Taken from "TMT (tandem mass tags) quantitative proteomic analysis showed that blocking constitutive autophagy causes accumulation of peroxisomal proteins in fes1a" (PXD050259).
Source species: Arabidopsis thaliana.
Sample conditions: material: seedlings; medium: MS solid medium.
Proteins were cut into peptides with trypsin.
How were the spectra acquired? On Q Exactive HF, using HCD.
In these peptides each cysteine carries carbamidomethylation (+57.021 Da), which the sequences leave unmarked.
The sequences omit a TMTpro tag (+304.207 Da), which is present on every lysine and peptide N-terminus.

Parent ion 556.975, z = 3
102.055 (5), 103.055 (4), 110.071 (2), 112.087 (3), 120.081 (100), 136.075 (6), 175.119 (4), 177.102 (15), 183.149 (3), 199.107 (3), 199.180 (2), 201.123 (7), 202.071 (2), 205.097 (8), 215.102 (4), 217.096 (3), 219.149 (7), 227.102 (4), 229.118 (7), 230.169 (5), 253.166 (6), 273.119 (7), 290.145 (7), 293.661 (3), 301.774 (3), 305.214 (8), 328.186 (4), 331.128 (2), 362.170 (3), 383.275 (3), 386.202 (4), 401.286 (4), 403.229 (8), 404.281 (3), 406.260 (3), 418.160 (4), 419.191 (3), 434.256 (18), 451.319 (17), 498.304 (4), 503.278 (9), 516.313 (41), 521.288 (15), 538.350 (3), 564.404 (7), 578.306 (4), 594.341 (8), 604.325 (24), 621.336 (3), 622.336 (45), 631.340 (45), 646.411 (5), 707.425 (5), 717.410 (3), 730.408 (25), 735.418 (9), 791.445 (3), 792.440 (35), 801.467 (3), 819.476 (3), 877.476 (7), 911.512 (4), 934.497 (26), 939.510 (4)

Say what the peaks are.
y2 +RD: 290.145
y3 +L: 403.229
y4 +L: 516.313
y5 +D: 631.340
y6 +V: 730.408
y7 +F: 877.476
y8 +G: 934.497
b1 +E: 434.256
b2 +S: 521.288
b3 +T: 622.336
b4 +L: 735.418
b5 +G: 792.440
b6 +F: 939.510
y2-NH3: 273.119
y3-NH3: 386.202
y4-H2O: 498.304
b2-H2O: 503.278
b3-H2O: 604.325
b4-H2O: 717.410
a1: 406.260
a3: 594.341
a4: 707.425
a6: 911.512
int. GF-CO: 177.102
int. DL-CO: 201.123
int. GF: 205.097
int. VD: 215.102
int. DL: 229.118
int. VDL: 328.186
int. FVD: 362.170
int. LLR: 383.275
int. GFVD: 419.191
Imm-E: 102.055
Imm-R-NH3: 112.087
Imm-F: 120.081
tag ion: 305.214

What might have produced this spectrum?
ESTLGFVDLLRD
How sure: 0.99

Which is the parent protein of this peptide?
Ribulose bisphosphate carboxylase large chain (rbcL, O03042), residues 340 to 351.

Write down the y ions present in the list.
y2, y3, y4, y5, y6, y7 and y8.

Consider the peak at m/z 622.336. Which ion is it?
The ion b3 gives the peak at m/z 622.336; it corresponds to the first 3 residues (EST), charge 1+.